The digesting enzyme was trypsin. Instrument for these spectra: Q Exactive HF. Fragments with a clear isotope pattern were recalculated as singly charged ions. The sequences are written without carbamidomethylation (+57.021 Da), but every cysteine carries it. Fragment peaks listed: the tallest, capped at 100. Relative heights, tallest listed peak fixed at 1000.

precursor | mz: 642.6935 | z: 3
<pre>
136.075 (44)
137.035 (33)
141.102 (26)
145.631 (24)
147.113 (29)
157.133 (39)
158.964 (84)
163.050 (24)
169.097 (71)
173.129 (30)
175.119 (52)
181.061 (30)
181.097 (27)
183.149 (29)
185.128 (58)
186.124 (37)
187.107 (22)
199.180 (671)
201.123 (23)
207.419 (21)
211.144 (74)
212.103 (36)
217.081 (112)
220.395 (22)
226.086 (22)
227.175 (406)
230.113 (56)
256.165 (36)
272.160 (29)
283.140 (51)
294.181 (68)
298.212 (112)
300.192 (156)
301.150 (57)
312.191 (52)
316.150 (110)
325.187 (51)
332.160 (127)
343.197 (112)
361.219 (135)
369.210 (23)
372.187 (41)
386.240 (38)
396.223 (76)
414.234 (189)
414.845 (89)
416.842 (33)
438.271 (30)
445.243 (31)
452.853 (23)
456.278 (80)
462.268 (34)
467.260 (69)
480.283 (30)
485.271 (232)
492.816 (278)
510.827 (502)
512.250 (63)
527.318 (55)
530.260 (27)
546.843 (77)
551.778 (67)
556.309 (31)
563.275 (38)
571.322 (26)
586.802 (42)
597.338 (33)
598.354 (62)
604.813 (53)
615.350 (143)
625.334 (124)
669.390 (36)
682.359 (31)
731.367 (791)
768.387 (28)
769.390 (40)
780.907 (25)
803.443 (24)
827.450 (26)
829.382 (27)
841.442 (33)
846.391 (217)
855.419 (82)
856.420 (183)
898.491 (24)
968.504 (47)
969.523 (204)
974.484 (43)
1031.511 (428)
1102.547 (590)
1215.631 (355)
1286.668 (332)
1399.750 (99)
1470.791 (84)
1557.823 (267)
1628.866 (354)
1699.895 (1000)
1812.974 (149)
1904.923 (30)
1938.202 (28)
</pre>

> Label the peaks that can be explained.
175.119 is y1; 361.219 is y3; 563.275 is y5; 731.367 is y7; 846.391 is y8; 974.484 is y9; 1031.511 is y10; 1102.547 is y11; 551.778 is y11^2; 1215.631 is y12; 1286.668 is y13; 1399.750 is y14; 1470.791 is y15; 1557.823 is y16; 1628.866 is y17; 1699.895 is y18; 1812.974 is y19; 227.175 is b2; 298.212 is b3; 456.278 is b5; 527.318 is b6; 598.354 is b13^2; 230.113 is y4-NH3^2; 841.442 is y18-H2O^2; 438.271 is b5-H2O; 199.180 is a2; 141.102 is PA-CO internal; 157.133 is LA-CO internal; 169.097 is PA internal; 185.128 is LA internal; 186.124 is GK internal; 187.107 is SV internal; 256.165 is LAA internal; 272.160 is SAL internal; 301.150 is GKD internal; 343.197 is LAAS internal; 372.187 is AGKD internal

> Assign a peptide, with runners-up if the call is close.
LLAASALAIAGKDPASDSVR - confident

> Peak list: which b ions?
b2, b3, b5, b6 and b13.

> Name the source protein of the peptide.
histidine kinase (NVIE_001040, A0A060HFY7), residues 74 to 93.

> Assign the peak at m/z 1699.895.
m/z 1699.895 is y18: the last 18 residues (AASALAIAGKDPASDSVR), charge 1+.